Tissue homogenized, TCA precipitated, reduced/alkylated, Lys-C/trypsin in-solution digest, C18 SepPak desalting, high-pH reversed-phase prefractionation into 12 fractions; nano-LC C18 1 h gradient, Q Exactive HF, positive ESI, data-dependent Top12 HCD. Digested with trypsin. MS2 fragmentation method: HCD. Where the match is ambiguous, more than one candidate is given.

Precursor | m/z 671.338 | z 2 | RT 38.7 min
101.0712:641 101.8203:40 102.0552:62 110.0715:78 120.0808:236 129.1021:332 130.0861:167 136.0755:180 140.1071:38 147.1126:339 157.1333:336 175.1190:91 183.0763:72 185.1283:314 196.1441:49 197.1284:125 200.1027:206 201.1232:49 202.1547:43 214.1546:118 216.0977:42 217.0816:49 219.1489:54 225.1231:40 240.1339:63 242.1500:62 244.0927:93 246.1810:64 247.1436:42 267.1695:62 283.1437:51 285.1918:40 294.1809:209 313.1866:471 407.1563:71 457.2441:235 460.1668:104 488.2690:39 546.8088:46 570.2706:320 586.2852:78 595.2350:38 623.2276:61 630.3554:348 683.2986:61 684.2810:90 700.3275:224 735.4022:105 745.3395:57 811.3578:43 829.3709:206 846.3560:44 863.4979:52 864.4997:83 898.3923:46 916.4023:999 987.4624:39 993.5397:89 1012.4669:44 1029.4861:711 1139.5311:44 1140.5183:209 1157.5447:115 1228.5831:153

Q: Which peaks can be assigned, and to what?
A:
mz,ion
916.4023,y7
1029.4861,y8
101.0712,imm(Q)
313.1866,b3
147.1126,y1
157.1333,a2
129.1021,y1-H2O
570.2706,y9-H2O 2+
185.1283,b2
120.0808,imm(F)
457.2441,y3
700.3275,y5
294.1809,y2
1140.5183,y9-NH3
200.1027,internal AQ
829.3709,y6
136.0755,imm(Y)
130.0861,y1-NH3
1228.5831,y10
214.1546,internal QL-CO
1157.5447,y9
460.1668,internal SENE
244.0927,internal EN
586.2852,y4
407.1563,internal NEY
242.1500,internal QL
102.0552,imm(E)
683.2986,y5-NH3
217.0816,internal SE
201.1232,internal LS
898.3923,y7-H2O
1012.4669,y8-NH3
1139.5311,y9-H2O
811.3578,y6-H2O
216.0977,internal EN-CO
285.1918,a3

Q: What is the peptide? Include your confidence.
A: LAQLSENEYFK
Probability: 0.99
Other candidates: n/a

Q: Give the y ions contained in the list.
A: y1, y2, y3, y4, y5, y6, y7, y8, y9 and y10.